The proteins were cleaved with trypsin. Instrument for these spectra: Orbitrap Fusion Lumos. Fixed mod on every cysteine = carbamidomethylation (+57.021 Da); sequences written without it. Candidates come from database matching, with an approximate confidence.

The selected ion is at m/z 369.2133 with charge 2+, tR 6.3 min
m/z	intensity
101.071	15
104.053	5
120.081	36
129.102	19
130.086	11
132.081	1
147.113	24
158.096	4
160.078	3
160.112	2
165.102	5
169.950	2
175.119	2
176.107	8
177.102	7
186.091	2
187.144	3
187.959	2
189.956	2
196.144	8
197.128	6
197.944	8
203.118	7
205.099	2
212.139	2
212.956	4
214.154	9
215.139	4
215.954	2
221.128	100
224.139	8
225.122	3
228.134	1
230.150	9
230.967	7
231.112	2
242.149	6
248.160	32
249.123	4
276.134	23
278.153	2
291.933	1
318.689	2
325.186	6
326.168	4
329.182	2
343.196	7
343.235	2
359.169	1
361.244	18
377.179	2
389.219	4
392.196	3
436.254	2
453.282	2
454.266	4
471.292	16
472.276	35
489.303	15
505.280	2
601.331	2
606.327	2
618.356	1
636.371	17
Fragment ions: y1 (147.113); y2 (248.160); y3 (361.244); b3 (276.134); b4 (377.179); y1-H2O (129.102); y1-NH3 (130.086); y2-H2O (230.150); y3-H2O (343.235); b4-H2O (359.169); a2 (101.071); imm(F) (120.081)
Top hit: AGFTITK
Confidence in the match: 0.35
Close rivals: AGFTLTK, 0.35
Precursor neutral mass: 736.412 Da